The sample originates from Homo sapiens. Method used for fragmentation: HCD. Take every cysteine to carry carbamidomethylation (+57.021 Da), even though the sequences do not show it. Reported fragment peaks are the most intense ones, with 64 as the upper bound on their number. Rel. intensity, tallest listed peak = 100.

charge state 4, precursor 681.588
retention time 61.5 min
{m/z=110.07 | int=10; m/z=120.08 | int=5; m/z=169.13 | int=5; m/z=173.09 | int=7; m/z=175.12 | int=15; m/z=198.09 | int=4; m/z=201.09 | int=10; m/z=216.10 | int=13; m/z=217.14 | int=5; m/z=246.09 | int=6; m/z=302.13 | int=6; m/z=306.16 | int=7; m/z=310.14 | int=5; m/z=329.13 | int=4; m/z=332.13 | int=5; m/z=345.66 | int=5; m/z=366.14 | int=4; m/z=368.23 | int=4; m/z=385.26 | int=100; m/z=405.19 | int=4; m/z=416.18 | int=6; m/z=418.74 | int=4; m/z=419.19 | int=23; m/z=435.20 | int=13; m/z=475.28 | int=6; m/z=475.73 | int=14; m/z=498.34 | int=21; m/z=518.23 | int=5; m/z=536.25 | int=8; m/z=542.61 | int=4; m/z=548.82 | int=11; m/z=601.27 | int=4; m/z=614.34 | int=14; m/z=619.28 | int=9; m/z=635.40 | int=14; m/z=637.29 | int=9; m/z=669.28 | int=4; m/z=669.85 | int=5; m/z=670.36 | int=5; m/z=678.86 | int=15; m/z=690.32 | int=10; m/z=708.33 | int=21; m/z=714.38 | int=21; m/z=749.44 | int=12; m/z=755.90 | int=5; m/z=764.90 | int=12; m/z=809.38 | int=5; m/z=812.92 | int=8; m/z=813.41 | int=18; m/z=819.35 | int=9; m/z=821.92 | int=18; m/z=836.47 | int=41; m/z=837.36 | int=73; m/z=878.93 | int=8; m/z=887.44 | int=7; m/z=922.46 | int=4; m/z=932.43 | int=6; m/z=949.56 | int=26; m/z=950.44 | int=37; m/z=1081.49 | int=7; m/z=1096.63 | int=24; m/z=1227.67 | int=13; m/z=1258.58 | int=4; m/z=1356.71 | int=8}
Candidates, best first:
- PAHETTAELMNTAEMFLSNHIPLR, high
Molecular formula: C118H187N33O37S2
Share of listed intensity explained: 78%
Source protein: UDP-glucose:glycoprotein glucosyltransferase 1 (UGGT1, Q9NYU2)
Position in protein: 505-528
Order not fixed by the main ion series: P1-H3, P22-L23
Peak identities: 175.12 is y1, 385.26 is y3, 498.34 is y4, 635.40 is y5, 749.44 is y6, 836.47 is y7, 418.74 is y7(2+), 949.56 is y8, 475.28 is y8(2+), 1096.63 is y9, 548.82 is y9(2+), 1227.67 is y10, 614.34 is y10(2+), 1356.71 is y11, 678.86 is y11(2+), 714.38 is y12(2+), 764.90 is y13(2+), 821.92 is y14(2+), 887.44 is y15(2+), 306.16 is b3, 435.20 is b4, 536.25 is b5, 637.29 is b6, 708.33 is b7, 419.19 is b8(2+), 475.73 is b9(2+), 1081.49 is b10, 368.23 is y3-17, 669.85 is y11-18(2+), 755.90 is y13-18(2+), 812.92 is y14-18(2+), 813.41 is y14-17(2+), 878.93 is y15-17(2+), 518.23 is b5-18, 619.28 is b6-18, 310.14 is b6-18(2+), 690.32 is b7-18, 345.66 is b7-18(2+), 173.09 is int TA, 198.09 is int NT-18, 201.09 is int AE, 216.10 is int NT, 246.09 is int MN, 302.13 is int TAE, 332.13 is int AEM, 416.18 is int NTAE, 110.07 is H immonium, 120.08 is F immonium